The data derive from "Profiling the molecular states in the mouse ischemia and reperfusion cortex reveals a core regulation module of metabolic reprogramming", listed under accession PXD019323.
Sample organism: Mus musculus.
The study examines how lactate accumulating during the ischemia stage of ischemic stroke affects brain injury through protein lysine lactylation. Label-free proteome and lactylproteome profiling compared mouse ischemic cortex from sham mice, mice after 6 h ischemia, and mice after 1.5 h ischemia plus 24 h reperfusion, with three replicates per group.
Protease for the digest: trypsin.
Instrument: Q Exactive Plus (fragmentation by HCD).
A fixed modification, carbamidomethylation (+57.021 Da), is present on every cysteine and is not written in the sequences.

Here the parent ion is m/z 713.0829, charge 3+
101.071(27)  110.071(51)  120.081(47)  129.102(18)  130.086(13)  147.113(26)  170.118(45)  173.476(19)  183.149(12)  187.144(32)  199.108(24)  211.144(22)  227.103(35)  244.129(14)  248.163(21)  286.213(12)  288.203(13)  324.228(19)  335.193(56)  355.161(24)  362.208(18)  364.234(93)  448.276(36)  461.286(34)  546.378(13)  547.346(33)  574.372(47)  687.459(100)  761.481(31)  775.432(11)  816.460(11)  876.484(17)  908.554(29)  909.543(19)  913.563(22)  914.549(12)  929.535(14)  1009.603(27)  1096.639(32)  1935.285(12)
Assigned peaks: [(101.071, "imm Q"), (110.071, "imm H"), (120.081, "imm F"), (129.102, "y1-H2O"), (130.086, "y1-NH3"), (147.113, "y1"), (183.149, "int. PI-CO"), (199.108, "int. PE-CO"), (211.144, "int. PI"), (227.103, "int. PE"), (248.163, "y2"), (324.228, "int. PII"), (335.193, "y3"), (355.161, "int. PEQ"), (362.208, "int. FK[+86.0368]"), (364.234, "b3"), (448.276, "y4"), (461.286, "b4"), (546.378, "a5"), (547.346, "y5"), (574.372, "b5"), (687.459, "b6"), (761.481, "y6"), (908.554, "y7"), (913.563, "b8"), (1009.603, "y8"), (1096.639, "y9")]
ID: LLHPIIPEQSTFK[+86.0368]VLSTK
Probability correct: 90%
Chemical formula: C100H165N23O28
Calculated monoisotopic mass: 2136.2194 Da
Precursor error: +3.5 ppm
Share of listed intensity explained: 80%
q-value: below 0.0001
Measured neutral mass: 2136.227 Da